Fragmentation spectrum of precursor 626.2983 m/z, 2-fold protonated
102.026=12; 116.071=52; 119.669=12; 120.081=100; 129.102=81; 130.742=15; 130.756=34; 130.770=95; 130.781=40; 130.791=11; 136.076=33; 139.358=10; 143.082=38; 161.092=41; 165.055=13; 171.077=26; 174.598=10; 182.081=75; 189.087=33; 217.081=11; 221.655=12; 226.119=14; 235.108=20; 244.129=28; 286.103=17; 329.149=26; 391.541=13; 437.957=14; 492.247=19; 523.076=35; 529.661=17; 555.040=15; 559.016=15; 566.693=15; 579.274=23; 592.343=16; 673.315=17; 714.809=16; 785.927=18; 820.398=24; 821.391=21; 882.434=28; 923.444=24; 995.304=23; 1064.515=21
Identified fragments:
| m/z | ion |
|---|---|
| 120.081 | imm. F |
| 136.076 | imm. Y |
| 161.092 | a2 |
| 171.077 | b2-H2O |
| 182.081 | y1 |
| 189.087 | b2 |
| 286.103 | b3-H2O |
| 329.149 | y2 |
| 492.247 | internal TDKF |
| 579.274 | b5 |
| 673.315 | y5 |
| 820.398 | y6 |
| 923.444 | b8 |
Proposed peptide: STDKFKTDFY
Certainty: high
Elemental formula: C58H82N12O19 | Share of listed intensity explained: 37% | Source protein: COP9 signalosome complex subunit 6 (COPS6, Q7L5N1) | Protein's organism: Homo sapiens | Order not shown by the fragments: S1-T2, D3-K4, K6-D8

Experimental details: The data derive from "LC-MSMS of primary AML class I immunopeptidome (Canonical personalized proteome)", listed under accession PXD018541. Origin (species): Homo sapiens. Experimental condition: material: leukemic blasts; clinical group: acute myeloid leukemia; extract: MHC class I peptides. Sample preparation did not include digestion with a protease. These spectra were measured on Q Exactive HF.